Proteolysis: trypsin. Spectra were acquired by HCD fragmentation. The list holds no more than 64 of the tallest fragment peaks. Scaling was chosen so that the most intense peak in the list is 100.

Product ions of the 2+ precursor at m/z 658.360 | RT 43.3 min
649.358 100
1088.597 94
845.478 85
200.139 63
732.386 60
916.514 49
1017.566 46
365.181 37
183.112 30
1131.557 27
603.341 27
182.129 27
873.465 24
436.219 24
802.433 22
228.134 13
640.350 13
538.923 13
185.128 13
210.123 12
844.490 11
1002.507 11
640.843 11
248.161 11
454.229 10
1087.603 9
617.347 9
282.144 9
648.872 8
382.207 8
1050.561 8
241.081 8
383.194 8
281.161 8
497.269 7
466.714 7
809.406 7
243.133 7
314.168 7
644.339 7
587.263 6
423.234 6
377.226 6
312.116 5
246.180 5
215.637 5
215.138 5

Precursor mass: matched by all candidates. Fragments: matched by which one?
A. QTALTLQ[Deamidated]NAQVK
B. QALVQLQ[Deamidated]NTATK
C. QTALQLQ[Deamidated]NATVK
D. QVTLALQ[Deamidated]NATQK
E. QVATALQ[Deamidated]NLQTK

Choose E, QVATALQ[Deamidated]NLQTK.

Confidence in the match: 0.85
Labelled peaks: 185.128 -> internal AL; 200.139 -> a2; 210.123 -> b2-H2O; 215.138 -> internal LQ[Deamidated]-CO; 228.134 -> b2; 243.133 -> internal LQ[Deamidated]; 248.161 -> y2; 281.161 -> b3-H2O; 282.144 -> b3-NH3; 382.207 -> b4-H2O; 383.194 -> b4-NH3; 423.234 -> y7(2+); 454.229 -> b5-NH3; 603.341 -> y5; 649.358 -> p-H2O(2+); 732.386 -> y6; 809.406 -> b8-H2O; 845.478 -> y7; 916.514 -> y8; 1017.566 -> y9; 1050.561 -> b10-H2O; 1088.597 -> y10